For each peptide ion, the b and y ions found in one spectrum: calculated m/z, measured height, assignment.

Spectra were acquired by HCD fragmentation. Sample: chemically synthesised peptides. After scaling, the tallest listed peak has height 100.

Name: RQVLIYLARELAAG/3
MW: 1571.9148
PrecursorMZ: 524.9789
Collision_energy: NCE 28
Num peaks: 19
147.076 17 y2
218.114 3 y3
249.163 2 b4^2
305.705 1 b5^2
384.235 3 b3
387.237 2 b6^2
443.779 1 b7^2
497.319 10 b4
557.348 2 b9^2
610.404 15 b5
616.341 2 y6
621.870 16 b10^2
678.411 32 b11^2
687.378 10 y7
713.930 100 b12^2
749.449 13 b13^2
773.467 9 b6
800.462 7 y8
963.526 4 y9

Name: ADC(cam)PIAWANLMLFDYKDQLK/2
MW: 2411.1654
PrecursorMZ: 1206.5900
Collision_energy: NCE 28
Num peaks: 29
260.197 11 y2
347.102 55 b3
388.255 17 y3
444.155 16 b4
503.282 24 y4
557.239 50 b5
628.276 79 b6
631.377 17 y5
794.441 53 y6
799.916 3 y13^2
814.355 67 b7
885.392 37 b8
892.956 13 y14^2
909.468 38 y7
928.474 35 y15^2
999.435 15 b9
1033.543 96 y17^2
1056.536 45 y8
1112.519 31 b10
1113.558 100 y18^2
1133.537 5 b19^2
1169.620 48 y9
1243.560 15 b11
1300.661 61 y10
1413.745 24 y11
1527.788 45 y12
1598.825 67 y13
1784.904 22 y14
1855.941 10 y15

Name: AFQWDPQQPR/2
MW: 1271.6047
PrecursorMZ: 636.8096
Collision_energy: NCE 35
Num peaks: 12
175.119 3 y1
219.113 9 b2
272.172 13 y2
313.174 5 y5^2
347.171 7 b3
400.230 4 y3
528.289 2 y4
533.251 1 b4
625.342 100 y5
740.369 14 y6
926.448 18 y7
1054.506 6 y8

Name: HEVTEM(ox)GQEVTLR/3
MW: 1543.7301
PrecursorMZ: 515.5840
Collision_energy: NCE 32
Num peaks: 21
175.119 18 y1
195.129 1 y3^2
267.109 25 b2
288.203 11 y2
366.177 19 b3
372.155 14 b6^2
389.251 46 y3
400.666 5 b7^2
464.695 2 b8^2
467.225 18 b4
488.319 66 y4
529.216 3 b9^2
596.267 56 b5
617.362 100 y5
743.303 18 b6
745.420 16 y6
800.324 9 b7
802.442 35 y7
928.383 5 b8
949.477 1 y8
1057.426 5 b9

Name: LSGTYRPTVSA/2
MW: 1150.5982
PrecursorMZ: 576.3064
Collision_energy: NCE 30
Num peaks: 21
177.087 73 y2
201.123 50 b2
258.145 3 b3
276.155 4 y3
359.193 5 b4
388.208 1 b7^2
438.732 6 b8^2
474.256 20 y5
488.267 9 b9^2
519.764 2 y10^2
531.783 6 b10^2
630.357 13 y6
678.357 15 b6
775.410 10 b7
793.420 29 y7
876.457 16 b8
894.468 13 y8
951.489 100 y9
975.526 42 b9
1038.521 77 y10
1062.558 3 b10

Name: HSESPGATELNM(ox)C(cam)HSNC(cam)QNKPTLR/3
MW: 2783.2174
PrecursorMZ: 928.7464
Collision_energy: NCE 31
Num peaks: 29
175.119 25 y1
225.098 100 b2
288.203 4 y2
354.141 25 b3
389.251 4 y3
441.173 38 b4
486.303 70 y4
609.306 4 y10^2
614.398 14 y5
666.284 7 b7
677.836 12 y11^2
728.441 10 y6
757.851 6 y12^2
767.332 6 b8
888.390 7 y14^2
896.374 20 b9
1009.458 7 b10
1016.531 14 y8
1059.978 4 y17^2
1095.496 6 y18^2
1123.501 6 b11
1124.007 6 y19^2
1130.573 16 y9
1216.049 4 y21^2
1217.606 33 y10
1280.571 6 y22^2
1324.087 7 y23^2
1354.664 12 y11
1514.695 6 y12

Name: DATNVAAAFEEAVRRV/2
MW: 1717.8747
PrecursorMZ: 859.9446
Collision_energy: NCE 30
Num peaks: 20
187.071 4 b2
274.187 4 y2
288.119 2 b3
402.162 6 b4
501.230 9 b5
572.267 3 b6
600.394 6 y5
609.833 3 y11^2
643.305 4 b7
659.367 3 y12^2
714.342 5 b8
716.389 3 y13^2
729.437 8 y6
766.913 4 y14^2
801.405 10 b15^2
802.431 100 y15^2
1005.548 3 y8
1076.585 2 y9
1147.622 5 y10
1218.659 6 y11

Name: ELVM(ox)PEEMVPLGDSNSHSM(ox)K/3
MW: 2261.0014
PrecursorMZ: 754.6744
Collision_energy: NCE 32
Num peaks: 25
147.113 6 y1
243.134 39 b2
342.202 19 b3
381.180 8 y3
461.190 3 y8^2
489.238 11 b4
489.701 4 y9^2
518.239 6 y4
546.243 5 y10^2
594.769 48 y11^2
605.271 8 y5
644.304 3 y12^2
719.314 4 y6
806.346 15 y7
844.376 15 b7
887.393 13 y16^2
921.373 9 y8
975.416 15 b8
978.395 42 y9
1074.485 6 b9
1091.479 14 y10
1171.537 8 b10
1188.531 100 y11
1287.600 7 y12
1547.683 3 y14

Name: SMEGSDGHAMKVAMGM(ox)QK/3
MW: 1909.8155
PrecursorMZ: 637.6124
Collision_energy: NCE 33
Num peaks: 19
147.113 15 y1
219.080 73 b2
275.171 8 y2
348.122 10 b3
422.207 4 y3
479.228 17 y4
610.269 23 y5
624.307 6 y11^2
652.817 29 y12^2
681.306 35 y6
710.331 15 y13^2
753.847 10 y14^2
780.374 23 y7
782.357 98 y15^2
846.879 100 y16^2
908.469 15 y8
912.399 4 y17^2
1039.510 15 y9
1110.547 10 y10

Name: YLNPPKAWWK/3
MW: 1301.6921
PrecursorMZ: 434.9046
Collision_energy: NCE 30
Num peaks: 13
147.113 11 y1
277.155 10 b2
333.192 9 y2
391.198 4 b3
408.232 15 y6^2
456.758 100 y7^2
513.780 15 y8^2
519.271 7 y3
570.322 6 y9^2
590.309 10 y4
718.404 6 y5
815.456 36 y6
912.509 30 y7